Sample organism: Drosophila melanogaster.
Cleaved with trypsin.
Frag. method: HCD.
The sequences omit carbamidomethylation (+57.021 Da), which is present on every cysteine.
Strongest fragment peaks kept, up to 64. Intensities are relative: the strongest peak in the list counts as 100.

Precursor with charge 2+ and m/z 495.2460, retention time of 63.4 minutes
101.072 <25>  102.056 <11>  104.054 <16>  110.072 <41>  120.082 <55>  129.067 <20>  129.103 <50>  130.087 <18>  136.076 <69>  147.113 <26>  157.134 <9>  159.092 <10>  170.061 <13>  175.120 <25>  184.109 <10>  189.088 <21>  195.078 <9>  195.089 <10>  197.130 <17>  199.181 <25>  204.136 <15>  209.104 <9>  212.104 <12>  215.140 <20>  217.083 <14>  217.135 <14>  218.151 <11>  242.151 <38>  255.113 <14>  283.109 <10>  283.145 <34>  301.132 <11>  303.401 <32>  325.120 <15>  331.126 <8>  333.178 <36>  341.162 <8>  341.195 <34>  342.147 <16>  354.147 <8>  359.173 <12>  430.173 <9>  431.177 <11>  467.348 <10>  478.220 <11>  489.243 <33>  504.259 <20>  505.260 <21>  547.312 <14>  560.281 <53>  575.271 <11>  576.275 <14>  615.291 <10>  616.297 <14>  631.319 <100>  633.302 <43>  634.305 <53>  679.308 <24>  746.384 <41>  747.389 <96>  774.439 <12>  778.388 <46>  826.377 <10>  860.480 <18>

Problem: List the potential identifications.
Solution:
1) NPFAAAQDR	0.99

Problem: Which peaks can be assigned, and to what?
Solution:
ion	m/z
imm. Q	101.07
imm. F	120.08
y1	175.12
a2	184.11
b2-NH3	195.08
b2	212.10
b3-H2O	341.16
b3-NH3	342.15
b3	359.17
y4	489.24
y5	560.28
y6	631.32
y7	778.39

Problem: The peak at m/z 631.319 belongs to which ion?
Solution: At m/z 631.319 the ion is y6, which denotes the last 6 residues (AAAQDR), charge 1+.

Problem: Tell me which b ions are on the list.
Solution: b2 and b3.

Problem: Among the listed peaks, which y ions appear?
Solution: y1, y4, y5, y6 and y7.